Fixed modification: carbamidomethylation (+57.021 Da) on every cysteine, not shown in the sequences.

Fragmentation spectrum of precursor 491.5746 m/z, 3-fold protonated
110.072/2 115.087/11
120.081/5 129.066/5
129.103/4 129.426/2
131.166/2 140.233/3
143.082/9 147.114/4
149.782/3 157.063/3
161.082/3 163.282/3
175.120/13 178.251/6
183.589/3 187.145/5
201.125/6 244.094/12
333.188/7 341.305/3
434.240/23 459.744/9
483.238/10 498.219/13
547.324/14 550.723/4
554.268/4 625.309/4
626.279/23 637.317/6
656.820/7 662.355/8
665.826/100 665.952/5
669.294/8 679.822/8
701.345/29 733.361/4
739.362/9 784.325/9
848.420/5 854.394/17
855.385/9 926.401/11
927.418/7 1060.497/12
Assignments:
ion	m/z
y1 +R	175.120
y3 +SA	333.188
y4 +T	434.240
y5 +L	547.324
y6 +D	662.355
y8 +AD	848.420
y10 +PD	1060.497
y12++ +GR	637.317
y13++ +G	665.826
y14++ +A	701.345
b2 +AA	143.082
b7	625.309
b10 +ADD	926.401
y13-H2O++	656.820
a2	115.087
internal AG	129.066
Peptide candidates: {"AAGGRPDADDLTSAR": 0.99}
Formula: C58H97N21O24
Calculated monoisotopic mass: 1471.7015 Da
Precursor error: +0.3 ppm
Share of listed intensity explained: 56%
Bond coverage: 10 of 14
Source protein: GYF domain-containing protein gyf-1 (gyf-1, Q09237)
Protein positions: 1025-1039
Protein's organism: Caenorhabditis elegans
Precursor neutral mass: 1471.702 Da

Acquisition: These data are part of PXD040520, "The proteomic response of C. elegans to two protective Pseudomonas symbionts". This one is from Caenorhabditis elegans. Recorded for this sample: material: whole body; genotype: wild type; treatment: Pseudomonas lurida MYb11; time: 12 h post L4 (young adult); medium: peptone-free medium plates. Cleavage enzyme: trypsin. Recorded with HCD fragmentation (instrument: Orbitrap Fusion Lumos).